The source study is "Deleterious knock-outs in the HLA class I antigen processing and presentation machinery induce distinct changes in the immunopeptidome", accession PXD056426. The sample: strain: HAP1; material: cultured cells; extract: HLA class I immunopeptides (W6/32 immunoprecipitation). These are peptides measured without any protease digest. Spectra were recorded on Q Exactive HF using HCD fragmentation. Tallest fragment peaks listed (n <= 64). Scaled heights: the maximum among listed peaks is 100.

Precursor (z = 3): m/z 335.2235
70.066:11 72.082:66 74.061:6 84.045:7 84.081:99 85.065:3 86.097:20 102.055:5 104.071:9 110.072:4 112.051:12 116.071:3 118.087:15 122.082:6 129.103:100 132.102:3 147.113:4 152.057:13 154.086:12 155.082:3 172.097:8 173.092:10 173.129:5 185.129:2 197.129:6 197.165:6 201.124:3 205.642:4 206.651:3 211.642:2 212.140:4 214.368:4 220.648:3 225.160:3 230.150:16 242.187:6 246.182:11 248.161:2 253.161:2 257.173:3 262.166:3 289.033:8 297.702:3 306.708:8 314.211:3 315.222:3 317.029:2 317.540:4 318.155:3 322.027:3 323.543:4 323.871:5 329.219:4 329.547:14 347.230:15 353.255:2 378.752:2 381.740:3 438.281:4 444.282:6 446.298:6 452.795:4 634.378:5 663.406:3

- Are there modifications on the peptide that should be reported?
  No, none.

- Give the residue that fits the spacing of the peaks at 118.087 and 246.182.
  The spacing comes out at 128.095. That corresponds to lysine (K), residue mass 128.095.

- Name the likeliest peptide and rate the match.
  * KLKSTVTKV [very high]

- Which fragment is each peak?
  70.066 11 ?
72.082 66 immonium V
74.061 6 immonium T
84.045 7 ?
84.081 99 immonium K-NH3
85.065 3 ?
86.097 20 immonium L/I
102.055 5 ?
104.071 9 ?
110.072 4 ?
112.051 12 ?
116.071 3 ?
118.087 15 y1
122.082 6 ?
129.103 100 ?
132.102 3 ?
147.113 4 ?
152.057 13 ?
154.086 12 ?
155.082 3 ?
172.097 8 ?
173.092 10 ?
173.129 5 ?
185.129 2 ?
197.129 6 ?
197.165 6 ?
201.124 3 ?
205.642 4 ?
206.651 3 ?
211.642 2 ?
212.140 4 ?
214.368 4 ?
220.648 3 b4-NH3++
225.160 3 b2-NH3
230.150 16 ?
242.187 6 b2
246.182 11 y2
248.161 2 ?
253.161 2 ?
257.173 3 ?
262.166 3 ?
289.033 8 ?
297.702 3 ?
306.708 8 ?
314.211 3 ?
315.222 3 ?
317.029 2 ?
317.540 4 ?
318.155 3 ?
322.027 3 ?
323.543 4 ?
323.871 5 ?
329.219 4 b6++
329.547 14 parent-NH3+++
347.230 15 y3
353.255 2 b3-NH3
378.752 2 ?
381.740 3 y7++
438.281 4 y8++
444.282 6 ?
446.298 6 y4
452.795 4 ?
634.378 5 y6
663.406 3 ?

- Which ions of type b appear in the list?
  b2 and b6.